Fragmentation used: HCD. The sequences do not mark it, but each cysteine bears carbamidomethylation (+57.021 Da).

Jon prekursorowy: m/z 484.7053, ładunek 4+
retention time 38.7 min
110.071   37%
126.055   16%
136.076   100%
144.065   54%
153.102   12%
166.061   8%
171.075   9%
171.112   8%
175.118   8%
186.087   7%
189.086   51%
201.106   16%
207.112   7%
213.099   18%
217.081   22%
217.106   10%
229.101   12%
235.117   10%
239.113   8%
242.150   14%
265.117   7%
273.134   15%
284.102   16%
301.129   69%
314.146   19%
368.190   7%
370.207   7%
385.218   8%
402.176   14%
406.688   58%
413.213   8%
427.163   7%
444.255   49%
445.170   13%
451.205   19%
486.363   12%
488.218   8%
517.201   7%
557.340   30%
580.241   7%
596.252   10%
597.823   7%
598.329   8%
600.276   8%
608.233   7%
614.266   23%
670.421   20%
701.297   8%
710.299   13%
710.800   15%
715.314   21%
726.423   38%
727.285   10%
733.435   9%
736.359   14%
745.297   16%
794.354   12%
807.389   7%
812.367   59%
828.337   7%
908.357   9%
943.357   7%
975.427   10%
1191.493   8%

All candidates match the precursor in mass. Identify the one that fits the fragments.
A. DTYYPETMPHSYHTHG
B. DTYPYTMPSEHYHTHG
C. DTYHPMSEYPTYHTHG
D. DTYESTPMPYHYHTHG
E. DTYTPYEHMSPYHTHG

C, sequence DTYHPMSEYPTYHTHG. b and y ions matched: 6 for A, 5 for B, 16 for C, 5 for D and 5 for E.

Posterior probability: 0.99
Ion assignments:
- 110.071: H immonium
- 136.076: Y immonium
- 189.086: a2
- 201.106: int. PM-28
- 213.099: y2
- 217.081: b2
- 229.101: int. PM
- 235.117: int. HP
- 239.113: y6(3+)
- 265.117: int. TY
- 273.134: int. YH-28
- 301.129: int. YH
- 314.146: y3
- 402.176: int. TYH
- 406.688: y7(2+)
- 451.205: y4
- 488.218: y8(2+)
- 517.201: b4
- 596.252: y10(2+)
- 600.276: int. PTYHT
- 608.233: int. PMSEY
- 614.266: b5
- 701.297: y12-18(2+)
- 710.299: y12(2+)
- 710.800: y12(2+)+i
- 715.314: y6
- 727.285: b6-18
- 745.297: b6
- 794.354: y7-18
- 812.367: y7
- 943.357: b8-18
- 975.427: y8
- 1191.493: y10